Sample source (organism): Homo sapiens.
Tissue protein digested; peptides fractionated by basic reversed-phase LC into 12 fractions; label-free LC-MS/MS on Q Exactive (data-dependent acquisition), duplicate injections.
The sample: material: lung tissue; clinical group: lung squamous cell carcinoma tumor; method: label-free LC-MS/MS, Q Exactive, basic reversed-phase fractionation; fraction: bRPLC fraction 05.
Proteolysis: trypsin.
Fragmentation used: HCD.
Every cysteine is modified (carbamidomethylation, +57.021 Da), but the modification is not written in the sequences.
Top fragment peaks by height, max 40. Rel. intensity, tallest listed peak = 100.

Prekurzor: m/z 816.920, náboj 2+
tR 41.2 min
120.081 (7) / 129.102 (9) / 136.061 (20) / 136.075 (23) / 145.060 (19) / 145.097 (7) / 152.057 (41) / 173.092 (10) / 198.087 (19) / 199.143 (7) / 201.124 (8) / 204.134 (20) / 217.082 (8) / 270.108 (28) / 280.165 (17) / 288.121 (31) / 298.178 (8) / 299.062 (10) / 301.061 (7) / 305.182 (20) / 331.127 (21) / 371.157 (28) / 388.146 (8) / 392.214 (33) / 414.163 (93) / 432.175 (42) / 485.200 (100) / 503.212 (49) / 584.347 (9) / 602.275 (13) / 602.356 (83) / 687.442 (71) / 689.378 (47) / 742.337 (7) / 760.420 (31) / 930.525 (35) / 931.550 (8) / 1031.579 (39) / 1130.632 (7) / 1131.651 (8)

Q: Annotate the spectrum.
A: 204.134: y2 +GK | 305.182: y3 +T | 392.214: y4 +S | 602.356: y6 +PL | 689.378: y7 +S | 760.420: y8 +A | 930.525: y10 +GL | 1031.579: y11 +T | 1130.632: y12 +V | 145.060: b1 +(carb)-T | 331.127: b3 +AD | 432.175: b4 +T | 503.212: b5 +A | 602.275: b6 +V | 129.102: y1-H2O | 584.347: y6-H2O | 198.087: b2-H2O | 414.163: b4-H2O | 485.200: b5-H2O | 742.337: b8-H2O | 145.097: int(TA-CO) | 173.092: int(TA) | 201.124: int(VT) | 217.082: int(DT) | 270.108: int(ADT-H2O) | 280.165: int(SPL-H2O) | 288.121: int(ADT) | 298.178: int(SPL)

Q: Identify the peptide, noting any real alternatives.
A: (carb)-TADTAVTGLASPLSTGK
Match probability: 90%
Lower-ranked matches: n/a

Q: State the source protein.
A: Collagen alpha-1(XV) chain (COL15A1, P39059), residues 1344 to 1360.

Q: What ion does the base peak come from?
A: At m/z 485.200 the ion is b5-H2O, which denotes the first 5 residues (TADTA), charge 1+ after loss of water.

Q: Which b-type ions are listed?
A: b1, b3, b4, b5 and b6.

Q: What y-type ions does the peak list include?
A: y2, y3, y4, y6, y7, y8, y10, y11 and y12.